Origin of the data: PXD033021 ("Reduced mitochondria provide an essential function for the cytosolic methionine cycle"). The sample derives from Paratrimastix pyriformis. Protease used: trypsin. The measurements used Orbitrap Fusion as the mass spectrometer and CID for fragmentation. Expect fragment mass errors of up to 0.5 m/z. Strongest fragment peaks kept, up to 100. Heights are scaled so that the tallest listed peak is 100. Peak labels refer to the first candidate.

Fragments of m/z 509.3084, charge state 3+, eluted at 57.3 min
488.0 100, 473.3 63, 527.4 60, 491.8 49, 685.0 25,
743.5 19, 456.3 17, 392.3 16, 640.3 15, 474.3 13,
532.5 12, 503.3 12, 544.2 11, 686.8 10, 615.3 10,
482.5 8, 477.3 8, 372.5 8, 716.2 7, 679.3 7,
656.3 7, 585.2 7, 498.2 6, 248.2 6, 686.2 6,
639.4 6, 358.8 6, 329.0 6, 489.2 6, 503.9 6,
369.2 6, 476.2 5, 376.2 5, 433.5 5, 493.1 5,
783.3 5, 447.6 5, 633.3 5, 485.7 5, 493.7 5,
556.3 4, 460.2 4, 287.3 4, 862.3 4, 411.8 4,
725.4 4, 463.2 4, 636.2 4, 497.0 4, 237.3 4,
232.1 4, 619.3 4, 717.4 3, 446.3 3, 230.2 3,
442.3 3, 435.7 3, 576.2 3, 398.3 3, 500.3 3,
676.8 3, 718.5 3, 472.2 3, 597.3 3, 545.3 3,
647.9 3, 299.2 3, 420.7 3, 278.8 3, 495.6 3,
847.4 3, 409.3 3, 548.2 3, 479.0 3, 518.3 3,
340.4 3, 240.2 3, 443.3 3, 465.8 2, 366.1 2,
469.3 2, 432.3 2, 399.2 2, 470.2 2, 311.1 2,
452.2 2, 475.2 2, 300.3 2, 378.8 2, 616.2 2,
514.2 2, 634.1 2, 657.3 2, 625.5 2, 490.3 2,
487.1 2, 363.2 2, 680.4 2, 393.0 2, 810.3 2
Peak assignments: y1+ 376.2, y2+ 473.3, y3+ 544.2, y4+ 615.3, y6+ 783.3, y6++ 392.3, b4+ 514.2, b5+ 585.2, b6+ 656.3, b7+ 743.5, b7++ 372.5, b9++ 456.3, b10++ 491.8, b11++ 527.4, parent-H2O+++ 503.3, y2+ iso1 474.3, y3+ iso1 545.3, y4+ iso1 616.2, b6+ iso1 657.3
Leading candidate: [+229.1629]-AAAAAASPAAAPK[+229.1629] (0.99)
PTMs: a TMT 6/10/11-plex tag on the N-terminus and a TMT 6/10/11-plex tag on K13; Molecular formula: C62[13C]8H118N16[15N]2O19; Explained intensity: 41%; Backbone bonds with an ion: 8 of 12; From protein: valine--tRNA ligase (PAPYR_5117, A0ABQ8UM49); Location: 1132-1144; Observed mass: 1524.903 Da; Order not fixed by the main ion series: A1-A4, P8-A9